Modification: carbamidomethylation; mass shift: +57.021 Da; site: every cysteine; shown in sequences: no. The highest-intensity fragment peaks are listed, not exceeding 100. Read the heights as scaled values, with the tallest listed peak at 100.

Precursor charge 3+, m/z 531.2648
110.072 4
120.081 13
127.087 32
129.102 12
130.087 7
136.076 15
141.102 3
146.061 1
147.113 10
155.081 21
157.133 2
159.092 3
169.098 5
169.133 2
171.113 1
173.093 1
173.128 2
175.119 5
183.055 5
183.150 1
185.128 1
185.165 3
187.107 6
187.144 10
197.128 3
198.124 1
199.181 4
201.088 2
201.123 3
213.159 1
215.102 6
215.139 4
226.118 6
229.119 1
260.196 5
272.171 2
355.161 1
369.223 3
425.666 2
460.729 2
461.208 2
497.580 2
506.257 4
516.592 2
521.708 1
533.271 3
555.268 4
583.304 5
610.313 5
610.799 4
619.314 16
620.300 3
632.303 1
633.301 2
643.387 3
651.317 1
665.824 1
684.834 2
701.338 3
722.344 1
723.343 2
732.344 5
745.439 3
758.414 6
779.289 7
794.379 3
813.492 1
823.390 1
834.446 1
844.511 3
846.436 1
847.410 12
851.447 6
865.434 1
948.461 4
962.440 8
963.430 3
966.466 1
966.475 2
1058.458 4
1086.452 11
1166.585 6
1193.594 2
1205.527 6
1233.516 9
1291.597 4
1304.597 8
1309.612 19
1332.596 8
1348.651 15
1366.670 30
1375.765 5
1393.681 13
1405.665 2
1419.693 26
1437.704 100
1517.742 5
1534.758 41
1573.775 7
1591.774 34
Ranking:
  GPAEATVDAVHFVLK with a calcium ion in place of two protons (+37.947 Da); the site is not settled: good, 90%
Protein: Phragmoplastin DRP1C (DRP1C, Q8LF21); Protein positions: 421-435; Protein's organism: Arabidopsis thaliana
Ion assignments:
y1+ +K	147.113
y2+ +L	260.196
y5+ +HFV	643.387
y7+ +AV	813.492
y8+ +D[+37.9469]	966.475
y9++ +V	533.271
y10+ +T	1166.585
y11++ +A	619.314
y12+ +E	1366.670
y13+ +A	1437.704
y14+ +P	1534.758
b2+ +GP	155.081
b3+ +A	226.118
b4+ +E	355.161
b8+	779.289
b11+ +AVH	1086.452
b12+ +F	1233.516
b13+ +V	1332.596
b14++ +L	723.343
y1-H2O+	129.102
y1-NH3+	130.087
y8-H2O+	948.461
y11-H2O++	610.313
y11-NH3++	610.799
y12-H2O+	1348.651
y13-H2O+	1419.693
y14-NH3+	1517.742
a2+	127.087
a3+	198.124
a11+	1058.458
a12+	1205.527
a13+	1304.597
parent+	1591.774
PA-CO internal	141.102
PA internal	169.098
AV internal	171.113
AT internal	173.093
TV-CO internal	173.128
VL-CO internal	185.165
AE internal	201.088
TV internal	201.123
VL internal	213.159
immonium H	110.072
immonium F	120.081

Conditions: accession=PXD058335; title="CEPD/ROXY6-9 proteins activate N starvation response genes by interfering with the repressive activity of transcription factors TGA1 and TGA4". Organism of origin: Arabidopsis thaliana. Sample details: strain: Col-0; material: root; treatment: biotin 150 µM, 1 h; extract: streptavidin pull-down of biotinylated proteins. Digested with trypsin. Instrument = Q Exactive HF. Note that fragments of known charge are reported as if singly charged.